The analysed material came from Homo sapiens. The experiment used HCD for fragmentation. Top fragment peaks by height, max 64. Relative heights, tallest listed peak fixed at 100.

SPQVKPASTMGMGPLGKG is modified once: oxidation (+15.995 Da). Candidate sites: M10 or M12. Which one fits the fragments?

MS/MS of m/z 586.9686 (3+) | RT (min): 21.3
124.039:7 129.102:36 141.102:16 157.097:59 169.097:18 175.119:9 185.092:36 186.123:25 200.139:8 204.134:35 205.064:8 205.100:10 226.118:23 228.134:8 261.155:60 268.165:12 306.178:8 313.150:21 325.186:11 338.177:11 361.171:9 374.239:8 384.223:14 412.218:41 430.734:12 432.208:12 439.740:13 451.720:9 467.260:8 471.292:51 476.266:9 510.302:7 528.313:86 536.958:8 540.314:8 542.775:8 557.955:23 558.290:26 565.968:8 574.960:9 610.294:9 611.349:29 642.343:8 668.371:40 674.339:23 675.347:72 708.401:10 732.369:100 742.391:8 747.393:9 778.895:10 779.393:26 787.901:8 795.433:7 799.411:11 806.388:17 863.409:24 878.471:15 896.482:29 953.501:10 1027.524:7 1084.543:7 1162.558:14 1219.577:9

The fragment evidence, y7(2+) at 338.177, y7 at 675.347 and y8 at 732.369, agrees with M12 but not with M10. M12 is the site: SPQVKPASTMGM[Oxidation]GPLGKG.

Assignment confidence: 99%
Peaks accounted for:
ion	m/z
internal PA-CO	141.102
a2	157.097
internal PA	169.097
b2	185.092
y2-H2O	186.123
internal QV-CO	200.139
y2	204.134
internal GM[Oxidation]	205.064
internal PQ	226.118
internal QV	228.134
y3	261.155
internal GPL	268.165
y7-CH4SO(2+)	306.178
b3	313.150
internal PQV	325.186
y7(2+)	338.177
y4	374.239
a4	384.223
b4	412.218
y9(2+)	432.208
b9-H2O(2+)	439.740
y5	471.292
y6	528.313
b5	540.314
b11(2+)	542.775
y17(3+)	557.955
y17(3+)+i	558.290
y13(2+)	610.294
y7-CH4SO	611.349
y14-CH4SO(2+)	642.343
y8-CH4SO	668.371
y14(2+)	674.339
y7	675.347
b7	708.401
y8	732.369
y16-H2O(2+)	778.895
y16-NH3(2+)	779.393
y16(2+)	787.901
b8	795.433
y9-CH4SO	799.411
y9	863.409
b9-H2O	878.471
b9	896.482
b10	1027.524
b11	1084.543
y13	1219.577